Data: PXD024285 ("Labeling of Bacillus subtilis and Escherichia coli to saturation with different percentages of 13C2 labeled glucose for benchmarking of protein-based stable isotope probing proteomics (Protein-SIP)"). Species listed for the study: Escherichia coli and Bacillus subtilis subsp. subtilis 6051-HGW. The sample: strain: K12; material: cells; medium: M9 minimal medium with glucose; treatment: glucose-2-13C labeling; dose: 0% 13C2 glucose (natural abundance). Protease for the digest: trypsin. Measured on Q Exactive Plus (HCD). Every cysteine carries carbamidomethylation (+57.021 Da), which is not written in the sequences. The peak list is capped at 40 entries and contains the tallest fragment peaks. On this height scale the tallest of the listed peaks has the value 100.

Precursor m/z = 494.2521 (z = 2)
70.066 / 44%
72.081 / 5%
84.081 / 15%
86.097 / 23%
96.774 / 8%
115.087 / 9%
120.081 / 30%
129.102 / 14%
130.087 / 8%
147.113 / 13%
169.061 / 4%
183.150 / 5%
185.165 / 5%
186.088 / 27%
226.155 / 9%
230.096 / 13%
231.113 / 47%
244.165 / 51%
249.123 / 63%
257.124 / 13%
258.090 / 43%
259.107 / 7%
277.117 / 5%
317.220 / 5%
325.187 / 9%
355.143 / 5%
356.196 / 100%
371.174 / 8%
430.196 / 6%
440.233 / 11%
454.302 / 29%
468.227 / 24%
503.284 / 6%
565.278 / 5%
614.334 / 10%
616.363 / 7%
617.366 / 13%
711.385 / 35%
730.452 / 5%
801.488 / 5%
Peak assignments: y1 147.113 | y2 244.165 | y4 454.302 | y5 614.334 | y6 711.385 | y6++ 356.196 | b2 277.117 | y1-H2O 129.102 | y1-NH3 130.087 | y2-H2O 226.155 | b2-H2O 259.107 | a2 249.123 | internal-PC-CO 230.096 | internal-PC 258.090 | internal-PCP 355.143 | internal-CPI 371.174 | internal-PCPI 468.227 | internal-PCPIP 565.278 | imm(P) 70.066 | imm(K-NH3) 84.081 | imm(L/I) 86.097 | imm(F) 120.081
Possible peptides:
* EFPCPIPK (confident, 99%)
Mods: only the fixed ones; Molecular formula: C46H70N10O12S; Calculated mass: 986.4895 Da; Mass error: +0.1 ppm; Cleavages seen: 5 of 7; Source protein: Acetolactate synthase isozyme 1 large subunit (ilvB, P08142); Observed mass: 986.490 Da; Order not fixed by the main ion series: E1-F2, P5-I6
Likely also present: ANALLADGLK, charge 2, m/z 493.29; its peaks: b2 186.088 | b3 257.124 | y3 317.220 | y5 503.284 | y6 616.363